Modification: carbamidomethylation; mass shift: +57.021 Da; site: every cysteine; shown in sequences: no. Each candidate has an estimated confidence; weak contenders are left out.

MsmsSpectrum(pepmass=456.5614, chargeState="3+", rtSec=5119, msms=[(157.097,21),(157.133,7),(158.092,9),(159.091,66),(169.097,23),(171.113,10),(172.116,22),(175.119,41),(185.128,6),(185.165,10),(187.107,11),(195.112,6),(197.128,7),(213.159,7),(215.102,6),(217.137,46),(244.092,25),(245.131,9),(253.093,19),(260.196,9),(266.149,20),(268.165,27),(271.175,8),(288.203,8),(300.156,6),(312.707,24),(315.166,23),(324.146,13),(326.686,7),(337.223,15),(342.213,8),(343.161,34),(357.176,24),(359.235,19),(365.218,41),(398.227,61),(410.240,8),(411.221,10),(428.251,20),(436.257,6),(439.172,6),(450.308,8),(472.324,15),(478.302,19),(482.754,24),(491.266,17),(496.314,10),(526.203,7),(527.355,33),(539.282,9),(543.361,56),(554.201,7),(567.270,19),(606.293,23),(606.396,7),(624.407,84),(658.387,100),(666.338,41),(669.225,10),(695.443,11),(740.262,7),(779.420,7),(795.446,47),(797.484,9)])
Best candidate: GVDDWHDAIALR, 0.99
Chemical formula: C60H90N18O19
Precursor mass error: -0.4 ppm
Intensity explained: 40%
Bond coverage: 8 of 11
Protein's organism: Ruegeria pomeroyi
Order taken from the database: G1-V2, I9-A10
Peak assignments: b2 = 157.097, y1-NH3 = 158.092, immonium W = 159.091, y1 = 175.119, y2-NH3 = 271.175, y2 = 288.203, internal DAI = 300.156, y3-NH3 = 342.213, y7++ = 398.227, internal DWH = 439.172, y4 = 472.324, y8-NH3++ = 482.754, y8++ = 491.266, y5 = 543.361, internal DDWH = 554.201, y10++ = 606.293, y6 = 658.387, y7 = 795.446
Probably co-isolated: IGADVITAPPAVIK, 3+, precursor 455.61. Ions: b2 = 171.113, y2 = 260.196, b4 = 357.176, y5 = 527.355, y6 = 624.407, y7 = 695.443

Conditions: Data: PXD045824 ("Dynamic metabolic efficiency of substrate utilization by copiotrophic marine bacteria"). The study covers Alteromonas macleodii and Ruegeria pomeroyi DSS-3. Sample conditions: strain: DSS-3; material: cells; medium: glucose + acetate. The proteins had been digested by trypsin. The spectra were recorded on Orbitrap Fusion.